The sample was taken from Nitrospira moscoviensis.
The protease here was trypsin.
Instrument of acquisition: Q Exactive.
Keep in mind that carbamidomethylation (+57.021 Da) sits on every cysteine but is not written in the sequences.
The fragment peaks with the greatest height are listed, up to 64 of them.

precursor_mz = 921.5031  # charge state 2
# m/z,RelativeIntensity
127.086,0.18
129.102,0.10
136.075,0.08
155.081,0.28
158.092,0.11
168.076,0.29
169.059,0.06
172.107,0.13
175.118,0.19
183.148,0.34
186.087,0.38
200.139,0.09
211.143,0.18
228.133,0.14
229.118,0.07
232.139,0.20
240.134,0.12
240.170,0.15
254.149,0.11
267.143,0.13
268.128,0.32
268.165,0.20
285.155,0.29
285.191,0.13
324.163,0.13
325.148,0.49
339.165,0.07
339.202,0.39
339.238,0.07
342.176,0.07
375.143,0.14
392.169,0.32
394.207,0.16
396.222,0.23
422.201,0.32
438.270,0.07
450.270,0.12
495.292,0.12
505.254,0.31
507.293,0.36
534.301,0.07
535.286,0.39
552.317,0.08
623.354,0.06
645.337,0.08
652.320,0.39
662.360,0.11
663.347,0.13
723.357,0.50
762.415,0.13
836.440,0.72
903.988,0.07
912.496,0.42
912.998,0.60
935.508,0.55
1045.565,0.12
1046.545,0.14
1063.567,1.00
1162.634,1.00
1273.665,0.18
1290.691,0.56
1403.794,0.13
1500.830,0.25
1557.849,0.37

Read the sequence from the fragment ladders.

The precursor m/z of 921.5031 at charge 2+ translates to a neutral mass of 1840.992 Da.

y ions in order from the C-terminus, measured from water plus a proton (19.018):
y1 175.118: +156.100 = R
y2 232.139: +57.021 = G
y3 392.169: +160.030 = C(+57.02)
y4 505.254: +113.085 = L/I
y5 652.320: +147.066 = F
y6 723.357: +71.037 = A
y7 836.440: +113.083 = L/I
y8 935.508: +99.068 = V
y9 1063.567: +128.059 = Q
y10 1162.634: +99.067 = V
y11 1290.691: +128.057 = Q
y13 1500.830: +210.139 = a gap, perhaps L/I + P
y14 1557.849: +57.019 = G
Gap from the last y ion to MH+: 284.15 = a gap, perhaps Q + R

b ions read from the N-terminal end; the starting point is a proton (1.007):
b2 186.087: +185.080 = a gap, perhaps A + N, or G + Q
b3 285.155: +99.068 = V
b4 342.176: +57.021 = G
b6 552.317: +210.141 = a gap, perhaps L/I + P

Result: {185.080}VG{210.141}QVQVLAFLCGR, incomplete where a mass is shown. Leu and Ile weigh the same, so both are written L.

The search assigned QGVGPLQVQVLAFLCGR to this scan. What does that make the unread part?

- QG: calculated 185.080, observed 185.080
- PL: calculated 210.137, observed 210.141
Whole peptide: calculated 1840.998 Da, measured 1840.992.

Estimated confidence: 99%
Peak assignments: 127.086 = internal GP-CO, 155.081 = internal GP, 158.092 = a_2, 168.076 = b_2-H2O, 169.059 = b_2-NH3, 175.118 = y_1, 183.148 = internal PL-CO, 186.087 = b_2, 200.139 = internal QV-CO, 211.143 = internal PL, 228.133 = internal QV, 232.139 = y_2, 254.149 = internal VGP, 267.143 = b_3-H2O, 268.128 = b_3-NH3, 268.165 = internal GPL, 285.155 = b_3, 324.163 = b_4-H2O, 325.148 = b_4-NH3, 339.202 = internal PLQ, 342.176 = b_4, 375.143 = y_3-NH3, 392.169 = y_3, 396.222 = internal GPLQ, 422.201 = b_5-NH3, 438.270 = internal PLQV, 505.254 = y_4, 534.301 = b_6-H2O, 535.286 = b_6-NH3, 552.317 = b_6, 652.320 = y_5, 662.360 = b_7-H2O, 663.347 = b_7-NH3, 723.357 = y_6, 762.415 = b_8-NH3, 836.440 = y_7, 912.496 = precursor-H2O++, 912.998 = precursor-NH3++, 935.508 = y_8, 1046.545 = y_9-NH3, 1063.567 = y_9, 1162.634 = y_10, 1273.665 = y_11-NH3, 1290.691 = y_11, 1500.830 = y_13, 1557.849 = y_14